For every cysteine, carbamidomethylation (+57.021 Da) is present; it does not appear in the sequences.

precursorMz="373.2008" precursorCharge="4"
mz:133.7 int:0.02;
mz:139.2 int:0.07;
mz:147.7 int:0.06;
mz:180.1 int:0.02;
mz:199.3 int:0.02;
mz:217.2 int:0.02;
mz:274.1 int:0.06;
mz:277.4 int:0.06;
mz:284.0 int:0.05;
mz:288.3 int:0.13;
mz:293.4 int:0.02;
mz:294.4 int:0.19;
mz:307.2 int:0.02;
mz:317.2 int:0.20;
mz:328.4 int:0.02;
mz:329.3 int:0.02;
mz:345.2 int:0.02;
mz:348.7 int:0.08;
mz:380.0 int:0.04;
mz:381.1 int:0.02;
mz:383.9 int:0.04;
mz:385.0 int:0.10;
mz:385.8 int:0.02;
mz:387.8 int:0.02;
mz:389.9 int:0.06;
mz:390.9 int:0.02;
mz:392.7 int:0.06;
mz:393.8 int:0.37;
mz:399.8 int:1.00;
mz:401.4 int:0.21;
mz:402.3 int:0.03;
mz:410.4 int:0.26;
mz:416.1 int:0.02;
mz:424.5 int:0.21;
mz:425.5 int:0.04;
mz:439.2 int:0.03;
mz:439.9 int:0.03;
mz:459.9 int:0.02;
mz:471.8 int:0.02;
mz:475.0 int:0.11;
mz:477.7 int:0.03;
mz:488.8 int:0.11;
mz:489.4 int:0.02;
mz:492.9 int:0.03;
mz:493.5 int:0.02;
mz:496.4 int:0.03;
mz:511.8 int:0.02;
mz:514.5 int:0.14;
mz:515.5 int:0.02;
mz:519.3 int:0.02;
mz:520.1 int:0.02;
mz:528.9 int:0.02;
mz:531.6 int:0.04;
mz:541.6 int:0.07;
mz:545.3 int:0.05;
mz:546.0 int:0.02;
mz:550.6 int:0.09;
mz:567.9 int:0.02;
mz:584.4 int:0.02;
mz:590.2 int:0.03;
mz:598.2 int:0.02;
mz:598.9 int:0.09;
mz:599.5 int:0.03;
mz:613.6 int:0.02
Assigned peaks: {"288.3": "y2", "294.4": "b2", "399.8": "y7++", "401.4": "y3", "402.3": "y3 isotope", "488.8": "b8++", "514.5": "y4", "515.5": "y4 isotope", "550.6": "y9++", "598.9": "y10++", "613.6": "y5"}
Peptide: RHPDYSVVLLLR + a sodium ion in place of a proton (+21.982 Da) (site open)
Assignment confidence: strong, 90%
Could also be: n/a
Protein: Albumin (ALB, P02768) | Position in protein: 361-372 | Protein's organism: Homo sapiens | Precursor neutral mass: 1488.774 Da

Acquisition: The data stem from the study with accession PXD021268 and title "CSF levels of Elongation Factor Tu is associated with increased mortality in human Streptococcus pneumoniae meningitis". Taxon: Homo sapiens. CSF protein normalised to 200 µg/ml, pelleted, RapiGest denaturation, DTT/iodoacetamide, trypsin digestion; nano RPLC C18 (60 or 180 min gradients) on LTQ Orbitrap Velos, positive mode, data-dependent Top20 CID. Sample details: material: cerebrospinal fluid; clinical group: pneumococcal meningitis; time: hospital admission, before antibiotics. The protein sample was treated with trypsin for digestion. The fragments were produced by CID. The fragment scans are low resolution (about ±0.5 m/z).